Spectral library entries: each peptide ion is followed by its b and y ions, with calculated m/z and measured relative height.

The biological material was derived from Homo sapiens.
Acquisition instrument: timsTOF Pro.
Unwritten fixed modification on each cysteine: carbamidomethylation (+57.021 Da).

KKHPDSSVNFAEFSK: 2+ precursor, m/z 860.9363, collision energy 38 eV
mz 234.145 intens 48 = y2+, mz 257.197 intens 49 = b2+
mz 381.213 intens 59 = y3+, mz 394.256 intens 100 = b3+
mz 510.256 intens 50 = y4+, mz 581.293 intens 22 = y5+
mz 606.336 intens 60 = b5+, mz 728.361 intens 7 = y6+
mz 842.404 intens 30 = y7+, mz 879.468 intens 30 = b8+
mz 941.473 intens 28 = y8+, mz 1028.505 intens 45 = y9+
mz 1115.537 intens 27 = y10+, mz 1140.580 intens 7 = b10+
mz 1211.617 intens 21 = b11+, mz 1327.616 intens 47 = y12+
mz 1340.659 intens 7 = b12+, mz 1464.675 intens 14 = y13+
mz 1487.728 intens 8 = b13+

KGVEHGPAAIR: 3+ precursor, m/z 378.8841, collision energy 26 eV
mz 359.240 intens 68 = y3+, mz 361.209 intens 93 = y7++
mz 414.235 intens 37 = b4+, mz 430.277 intens 100 = y4+
mz 527.330 intens 75 = y5+, mz 584.352 intens 65 = y6+

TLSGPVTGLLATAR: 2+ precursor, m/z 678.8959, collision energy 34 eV
mz 347.204 intens 100 = y3+, mz 418.241 intens 38 = y4+
mz 531.325 intens 26 = y5+, mz 656.361 intens 46 = b7+
mz 701.430 intens 76 = y7+, mz 802.478 intens 32 = y8+
mz 1142.653 intens 58 = y12+

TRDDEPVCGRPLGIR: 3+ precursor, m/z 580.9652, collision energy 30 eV
mz 309.130 intens 36 = b5++, mz 345.224 intens 22 = y3+
mz 357.656 intens 29 = b6++, mz 373.183 intens 21 = b3+
mz 458.309 intens 19 = y4+, mz 464.761 intens 22 = y8++
mz 488.210 intens 47 = b4+, mz 514.295 intens 27 = y9++
mz 515.717 intens 22 = b9++, mz 555.361 intens 37 = y5+
mz 562.821 intens 53 = y10++, mz 593.767 intens 21 = b10++
mz 617.253 intens 100 = b5+, mz 627.343 intens 28 = y11++
mz 684.856 intens 40 = y12++, mz 714.305 intens 12 = b6+
mz 727.346 intens 11 = b13++, mz 742.370 intens 12 = y13++
mz 768.484 intens 18 = y7+, mz 783.888 intens 11 = b14++
mz 813.374 intens 23 = b7+, mz 928.515 intens 10 = y8+
mz 973.404 intens 15 = b8+

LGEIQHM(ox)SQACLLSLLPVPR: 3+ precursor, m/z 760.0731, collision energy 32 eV
mz 413.200 intens 64 = b7++, mz 468.293 intens 100 = y4+
mz 520.745 intens 79 = b9++, mz 556.264 intens 88 = b10++
mz 581.377 intens 38 = y5+, mz 636.279 intens 58 = b11++
mz 678.357 intens 14 = b6+, mz 692.821 intens 46 = b12++
mz 694.461 intens 47 = y6+, mz 749.363 intens 70 = b13++
mz 781.493 intens 60 = y7+, mz 825.392 intens 48 = b7+
mz 894.577 intens 78 = y8+, mz 905.963 intens 69 = b16++
mz 1007.661 intens 27 = y9+, mz 1111.520 intens 59 = b10+
mz 1167.692 intens 11 = y10+, mz 1271.551 intens 67 = b11+